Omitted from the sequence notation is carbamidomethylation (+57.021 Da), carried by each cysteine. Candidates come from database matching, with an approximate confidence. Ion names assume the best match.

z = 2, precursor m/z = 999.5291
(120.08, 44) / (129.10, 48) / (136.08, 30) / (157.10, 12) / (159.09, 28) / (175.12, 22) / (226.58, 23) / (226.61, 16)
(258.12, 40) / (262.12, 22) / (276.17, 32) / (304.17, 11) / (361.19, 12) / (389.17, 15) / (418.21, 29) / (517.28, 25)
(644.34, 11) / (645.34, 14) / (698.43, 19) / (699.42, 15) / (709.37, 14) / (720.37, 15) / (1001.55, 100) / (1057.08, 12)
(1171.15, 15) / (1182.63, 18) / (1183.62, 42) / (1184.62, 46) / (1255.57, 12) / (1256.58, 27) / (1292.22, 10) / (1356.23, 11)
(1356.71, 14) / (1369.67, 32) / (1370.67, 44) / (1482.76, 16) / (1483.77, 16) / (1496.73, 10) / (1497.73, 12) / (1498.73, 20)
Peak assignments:
  175.12 y1
  276.17 y2
  644.34 y6
  157.10 b1
  304.17 b2
  418.21 b3
  517.28 b4
  129.10 a1
  361.19 internal-FNV
  120.08 immonium F
Rank 1: (+43.01)-IFNVLGEPVDNLGPVDTR
Assignment confidence: possible
Other possibilities: none close
Observed mass: 1997.044 Da

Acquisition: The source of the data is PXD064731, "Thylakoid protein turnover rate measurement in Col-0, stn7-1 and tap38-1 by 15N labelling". This one is from Arabidopsis thaliana. Experimental condition: strain: Col-0; genotype: wild type; treatment: 15N metabolic labelling. The sample was digested using trypsin. Fragmentation was carried out by HCD, with Orbitrap Exploris 240 as the instrument.